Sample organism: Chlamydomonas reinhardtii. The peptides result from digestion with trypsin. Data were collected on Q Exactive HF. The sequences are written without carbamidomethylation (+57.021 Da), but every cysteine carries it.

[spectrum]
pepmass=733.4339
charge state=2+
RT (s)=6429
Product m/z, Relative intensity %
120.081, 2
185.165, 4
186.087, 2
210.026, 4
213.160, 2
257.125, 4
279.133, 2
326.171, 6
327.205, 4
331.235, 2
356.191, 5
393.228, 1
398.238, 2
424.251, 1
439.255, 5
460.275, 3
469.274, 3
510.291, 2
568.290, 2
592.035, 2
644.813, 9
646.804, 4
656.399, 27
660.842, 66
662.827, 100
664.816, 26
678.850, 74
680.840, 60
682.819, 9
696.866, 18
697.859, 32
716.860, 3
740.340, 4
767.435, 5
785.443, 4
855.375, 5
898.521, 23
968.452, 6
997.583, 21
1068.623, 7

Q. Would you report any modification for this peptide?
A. No.

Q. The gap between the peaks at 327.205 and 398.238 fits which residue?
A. Between the peaks lies a gap of 71.033, matching alanine (A), for which the residue mass is 71.037.

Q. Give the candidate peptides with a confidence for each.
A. LVNAAVLEPVELAK, probability 99%

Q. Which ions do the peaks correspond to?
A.
  331.235 y3
  460.275 y4
  656.399 y6
  785.443 y7
  393.228 y7++
  898.521 y8
  997.583 y9
  1068.623 y10
  213.160 b2
  327.205 b3
  398.238 b4
  469.274 b5
  767.435 y7-H2O
  185.165 a2

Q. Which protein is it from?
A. Uncharacterized protein (CHLRE_07g325756v5, A0A2K3DJI2), residues 144 to 157.

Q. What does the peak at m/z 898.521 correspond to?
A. Peak m/z 898.521 -> y8: the last 8 residues (LEPVELAK), charge 1+.

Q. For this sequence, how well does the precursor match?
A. The computed m/z is 733.4349; the error is therefore -1.3 ppm.